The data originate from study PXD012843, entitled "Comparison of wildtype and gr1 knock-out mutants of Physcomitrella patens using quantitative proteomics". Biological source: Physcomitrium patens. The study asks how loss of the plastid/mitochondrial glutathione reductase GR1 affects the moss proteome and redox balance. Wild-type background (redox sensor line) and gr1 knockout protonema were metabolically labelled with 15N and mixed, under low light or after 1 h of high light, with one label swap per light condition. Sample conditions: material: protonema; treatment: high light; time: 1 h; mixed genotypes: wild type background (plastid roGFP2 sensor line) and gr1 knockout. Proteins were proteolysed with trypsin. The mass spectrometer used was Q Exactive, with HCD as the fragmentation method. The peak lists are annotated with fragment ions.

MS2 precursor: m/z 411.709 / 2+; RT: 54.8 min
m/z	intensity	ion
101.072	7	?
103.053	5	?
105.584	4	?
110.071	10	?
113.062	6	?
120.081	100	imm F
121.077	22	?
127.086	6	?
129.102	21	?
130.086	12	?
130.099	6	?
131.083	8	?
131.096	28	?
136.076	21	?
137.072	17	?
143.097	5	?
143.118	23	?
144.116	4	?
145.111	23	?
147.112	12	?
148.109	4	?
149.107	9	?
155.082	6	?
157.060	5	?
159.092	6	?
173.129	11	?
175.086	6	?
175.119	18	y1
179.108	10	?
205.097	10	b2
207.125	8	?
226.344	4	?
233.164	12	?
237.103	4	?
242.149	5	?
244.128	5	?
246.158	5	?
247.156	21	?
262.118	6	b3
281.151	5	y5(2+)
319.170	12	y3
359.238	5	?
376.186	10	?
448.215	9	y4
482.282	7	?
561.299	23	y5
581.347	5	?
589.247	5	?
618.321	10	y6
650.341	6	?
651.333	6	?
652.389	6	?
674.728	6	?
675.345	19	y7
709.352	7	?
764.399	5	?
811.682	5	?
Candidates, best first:
- FGGIEGSR [99%]
Modifications: none
Calculated mass: 821.4032 Da
Explained intensity: 33%
Bond coverage: 6 of 7
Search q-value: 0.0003
Organism: Physcomitrium patens
Measured neutral mass: 821.403 Da
Order not shown by the fragments: G6-S7